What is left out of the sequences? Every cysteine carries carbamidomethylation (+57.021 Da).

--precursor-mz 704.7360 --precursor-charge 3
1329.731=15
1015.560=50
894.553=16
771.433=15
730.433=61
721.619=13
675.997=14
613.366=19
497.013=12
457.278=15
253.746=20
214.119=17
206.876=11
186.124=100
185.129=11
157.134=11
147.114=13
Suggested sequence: NVPVFILSGGLGDIIEEVIK
Match confidence: 90%
Molecular formula: C98H162N22O29
Matched intensity: 65%
Backbone bonds with an ion: 5 of 19
Protein match: 5'-nucleotidase (NEMVEDRAFT_v1g116849, A7SFU1)
Location: 151-170
Species: Nematostella vectensis
What each peak is:
a2 186.124
y6 730.433
y9 1015.560
b2 214.119
y13 1329.731
int PVFI 457.278
y1 147.114

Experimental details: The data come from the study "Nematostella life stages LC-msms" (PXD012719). Sample from Nematostella vectensis. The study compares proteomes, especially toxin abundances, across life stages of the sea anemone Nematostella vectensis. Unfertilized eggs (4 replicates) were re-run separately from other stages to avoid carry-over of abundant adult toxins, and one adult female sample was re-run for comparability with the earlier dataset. Protease for the digest: trypsin. The experiment used Q Exactive as its mass spectrometer. Where isotope peaks gave a fragment's charge, it was converted to its singly charged m/z.